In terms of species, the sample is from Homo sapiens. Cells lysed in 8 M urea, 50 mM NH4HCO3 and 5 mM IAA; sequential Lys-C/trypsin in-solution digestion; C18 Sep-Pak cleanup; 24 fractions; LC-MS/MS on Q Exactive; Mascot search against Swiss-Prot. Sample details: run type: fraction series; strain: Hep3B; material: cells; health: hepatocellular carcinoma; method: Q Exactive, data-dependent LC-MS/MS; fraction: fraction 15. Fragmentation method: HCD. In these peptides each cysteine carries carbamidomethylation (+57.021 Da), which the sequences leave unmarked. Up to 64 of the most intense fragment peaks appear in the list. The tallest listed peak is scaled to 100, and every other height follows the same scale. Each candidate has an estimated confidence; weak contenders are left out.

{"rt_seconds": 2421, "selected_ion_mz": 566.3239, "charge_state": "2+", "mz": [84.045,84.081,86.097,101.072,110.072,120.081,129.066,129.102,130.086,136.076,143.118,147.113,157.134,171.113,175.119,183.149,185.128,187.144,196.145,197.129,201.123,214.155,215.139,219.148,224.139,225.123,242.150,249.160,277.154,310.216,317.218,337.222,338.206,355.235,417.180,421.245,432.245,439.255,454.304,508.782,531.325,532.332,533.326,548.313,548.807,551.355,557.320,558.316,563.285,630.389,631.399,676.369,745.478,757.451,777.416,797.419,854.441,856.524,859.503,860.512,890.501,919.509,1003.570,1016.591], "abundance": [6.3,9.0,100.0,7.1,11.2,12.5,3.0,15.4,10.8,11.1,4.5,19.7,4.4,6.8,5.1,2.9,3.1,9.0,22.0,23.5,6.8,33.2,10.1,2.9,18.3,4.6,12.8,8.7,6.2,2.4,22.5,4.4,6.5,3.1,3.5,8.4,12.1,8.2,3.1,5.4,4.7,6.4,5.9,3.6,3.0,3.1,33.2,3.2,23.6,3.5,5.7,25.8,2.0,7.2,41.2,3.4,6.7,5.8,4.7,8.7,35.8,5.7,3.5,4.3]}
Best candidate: QLLTLMDGLK
ID confidence: 99%
Calculated monoisotopic mass: 1130.6369 Da; Precursor mass error: -3.3 ppm; Matched intensity: 73%; Backbone bonds with an ion: 7 of 9; Protein: Transitional endoplasmic reticulum ATPase (VCP, P55072); Location: 327-336; Taxon: Homo sapiens
Fragment ions: 84.045 is Q-NH3 immonium, 84.081 is K-NH3 immonium, 86.097 is L/I immonium, 101.072 is a1, 129.102 is y1-H2O, 130.086 is y1-NH3, 143.118 is int(GL-CO), 147.113 is y1, 171.113 is int(GL), 187.144 is int(LT-CO), 197.129 is int(LT-H2O), 214.155 is a2, 215.139 is int(LT), 224.139 is b2-H2O, 225.123 is b2-NH3, 242.150 is b2, 317.218 is y3, 337.222 is b3-H2O, 338.206 is b3-NH3, 355.235 is b3, 417.180 is int(LMDG), 432.245 is y4, 439.255 is b4-NH3, 551.355 is b5-H2O, 557.320 is precursor-H2O(2+), 563.285 is y5, 676.369 is y6, 777.416 is y7, 797.419 is b7-H2O, 854.441 is b8-H2O, 890.501 is y8